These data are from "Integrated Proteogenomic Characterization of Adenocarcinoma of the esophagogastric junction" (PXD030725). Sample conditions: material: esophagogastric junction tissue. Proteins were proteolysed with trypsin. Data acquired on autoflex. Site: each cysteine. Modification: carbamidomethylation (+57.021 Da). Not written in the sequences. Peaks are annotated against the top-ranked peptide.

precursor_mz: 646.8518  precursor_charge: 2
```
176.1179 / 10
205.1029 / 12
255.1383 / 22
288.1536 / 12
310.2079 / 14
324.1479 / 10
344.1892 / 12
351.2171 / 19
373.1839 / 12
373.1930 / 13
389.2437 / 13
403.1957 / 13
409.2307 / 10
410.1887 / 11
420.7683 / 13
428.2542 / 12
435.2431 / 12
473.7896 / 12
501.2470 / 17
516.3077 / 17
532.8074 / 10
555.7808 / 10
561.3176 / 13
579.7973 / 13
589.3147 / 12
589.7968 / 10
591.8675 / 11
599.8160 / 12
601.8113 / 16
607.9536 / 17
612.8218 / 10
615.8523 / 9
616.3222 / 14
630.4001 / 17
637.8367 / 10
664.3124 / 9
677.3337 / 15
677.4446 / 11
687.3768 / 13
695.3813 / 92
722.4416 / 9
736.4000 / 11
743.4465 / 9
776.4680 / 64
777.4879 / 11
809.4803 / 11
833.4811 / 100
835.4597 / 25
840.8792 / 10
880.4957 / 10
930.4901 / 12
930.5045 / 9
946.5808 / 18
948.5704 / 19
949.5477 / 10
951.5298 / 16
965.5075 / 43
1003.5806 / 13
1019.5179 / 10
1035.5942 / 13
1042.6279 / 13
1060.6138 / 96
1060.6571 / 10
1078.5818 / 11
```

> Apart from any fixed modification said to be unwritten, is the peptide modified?
No modification to report.

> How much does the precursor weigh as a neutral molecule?
That works out to 1291.689 Da: (m/z − 1.00728) × 2.

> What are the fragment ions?
- y4, 516.3077
- y6, 776.4680
- y7, 833.4811
- y8, 946.5808
- y8++, 473.7896
- y10, 1060.6138
- b7, 664.3124
- b10, 1003.5806
- a2, 205.1029

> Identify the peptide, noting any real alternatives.
TMGGLGFIILDR (firm)

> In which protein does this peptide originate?
Oligosaccharyltransferase complex subunit OSTC (OSTC, Q9NRP0), residues 95 to 106.